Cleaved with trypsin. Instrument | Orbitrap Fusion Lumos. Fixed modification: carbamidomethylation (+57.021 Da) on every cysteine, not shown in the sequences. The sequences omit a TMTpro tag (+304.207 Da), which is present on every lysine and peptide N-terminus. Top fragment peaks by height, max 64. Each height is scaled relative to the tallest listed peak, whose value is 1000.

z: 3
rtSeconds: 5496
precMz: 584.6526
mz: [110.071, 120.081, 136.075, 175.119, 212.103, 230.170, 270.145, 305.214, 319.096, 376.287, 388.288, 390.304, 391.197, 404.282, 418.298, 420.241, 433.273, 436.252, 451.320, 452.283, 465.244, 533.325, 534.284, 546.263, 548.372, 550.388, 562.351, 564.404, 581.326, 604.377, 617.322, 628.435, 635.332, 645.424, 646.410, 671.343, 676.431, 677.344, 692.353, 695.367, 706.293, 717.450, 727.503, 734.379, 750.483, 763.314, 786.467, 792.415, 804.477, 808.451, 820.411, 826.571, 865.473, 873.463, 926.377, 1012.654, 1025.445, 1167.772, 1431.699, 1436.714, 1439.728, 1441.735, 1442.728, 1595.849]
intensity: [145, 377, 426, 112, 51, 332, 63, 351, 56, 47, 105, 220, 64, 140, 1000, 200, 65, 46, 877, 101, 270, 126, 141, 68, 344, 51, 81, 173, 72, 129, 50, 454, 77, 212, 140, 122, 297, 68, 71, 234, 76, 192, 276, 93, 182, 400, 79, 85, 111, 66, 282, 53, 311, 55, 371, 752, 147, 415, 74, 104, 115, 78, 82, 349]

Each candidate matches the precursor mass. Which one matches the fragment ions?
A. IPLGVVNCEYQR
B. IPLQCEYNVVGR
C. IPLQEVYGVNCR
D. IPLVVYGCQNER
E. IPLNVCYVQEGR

D, namely IPLVVYGCQNER. Matched b and y ions by option: 3 for A, 3 for B, 3 for C, 10 for D and 3 for E.

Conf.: high, 99%
Peak assignments: 175.119 is y1 | 546.263 is y4 | 706.293 is y5 | 763.314 is y6 | 926.377 is y7 | 1025.445 is y8 | 418.298 is b1 | 628.435 is b3 | 727.503 is b4 | 826.571 is b5 | 390.304 is a1 | 136.075 is imm Y | 305.214 is tag ion
Likely co-fragmented peptide: DLLASVTAPQK [z=3] - 451.320 is y1 | 533.325 is b2 | 646.410 is b3 | 676.431 is y3 | 717.450 is b4 | 804.477 is b5